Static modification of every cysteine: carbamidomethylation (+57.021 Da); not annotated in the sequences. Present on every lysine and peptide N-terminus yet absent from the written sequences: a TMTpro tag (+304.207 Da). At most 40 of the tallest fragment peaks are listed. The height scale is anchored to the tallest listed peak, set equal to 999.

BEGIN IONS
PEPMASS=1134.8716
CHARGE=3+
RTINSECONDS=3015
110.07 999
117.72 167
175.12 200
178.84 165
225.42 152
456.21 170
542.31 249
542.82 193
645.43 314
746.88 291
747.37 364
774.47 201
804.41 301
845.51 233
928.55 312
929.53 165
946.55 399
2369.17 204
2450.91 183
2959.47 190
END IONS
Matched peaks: 175.12 = y1; 645.43 = b3; 774.47 = b4; 845.51 = b5; 946.55 = b6; 542.31 = b7(2+); 746.88 = b10(2+); 928.55 = b6-18; 929.53 = b6-17; 110.07 = imm. H
Best candidate: NIIEATHMYDNVAEACSTTEEVFNSPR 90%
Modifications: only the fixed ones
Elemental formula: C138[13C]7H225N37[15N]2O51S2
Precursor error: +3.0 ppm
Backbone bonds with an ion: 7 of 26
From protein: Rho GTPase-activating protein 35 (Arhgap35, Q91YM2)
Protein positions: 946-972
Neutral mass: 3401.593 Da
Order taken from the database: N1-I3, M8-D10, N11-P26

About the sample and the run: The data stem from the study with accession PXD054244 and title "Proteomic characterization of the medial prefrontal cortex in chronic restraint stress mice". The sample comes from Mus musculus. Recorded for this sample: material: medial prefrontal cortex. Proteolysis was carried out with trypsin. Instrument of acquisition: Orbitrap Fusion Lumos.